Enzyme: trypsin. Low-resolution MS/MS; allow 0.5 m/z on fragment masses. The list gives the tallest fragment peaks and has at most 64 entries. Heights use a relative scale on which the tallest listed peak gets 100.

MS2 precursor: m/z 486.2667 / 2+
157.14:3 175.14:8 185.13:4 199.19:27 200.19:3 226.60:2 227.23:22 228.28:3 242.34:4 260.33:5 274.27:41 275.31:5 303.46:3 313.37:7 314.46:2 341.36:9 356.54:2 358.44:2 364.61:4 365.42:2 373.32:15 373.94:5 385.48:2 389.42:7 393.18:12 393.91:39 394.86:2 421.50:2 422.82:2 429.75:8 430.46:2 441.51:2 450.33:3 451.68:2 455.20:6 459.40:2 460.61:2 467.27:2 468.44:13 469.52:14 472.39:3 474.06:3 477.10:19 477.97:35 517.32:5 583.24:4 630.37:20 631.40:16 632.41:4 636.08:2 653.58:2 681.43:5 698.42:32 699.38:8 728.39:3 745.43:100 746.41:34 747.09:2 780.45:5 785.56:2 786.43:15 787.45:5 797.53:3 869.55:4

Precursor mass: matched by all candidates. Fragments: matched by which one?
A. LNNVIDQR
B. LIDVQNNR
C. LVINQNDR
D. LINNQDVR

Answer: D
The matched b and y ions number 7 for A, 8 for B, 3 for C and 14 for D.

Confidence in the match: 99%
Identified fragments:
ion	m/z
y1-H2O	157.14
y1	175.14
a2	199.19
b2	227.23
y2	274.27
a3	313.37
b3	341.36
y6^2	373.32
y3	389.42
y7^2	429.75
b4	455.20
parent-H2O^2	477.10
y4	517.32
b5	583.24
y5	631.40
y5 13C	632.41
b6-NH3	681.43
b6	698.42
b6 13C	699.38
y6-NH3	728.39
y6	745.43
y6 13C	746.41
b7-NH3	780.45
b7	797.53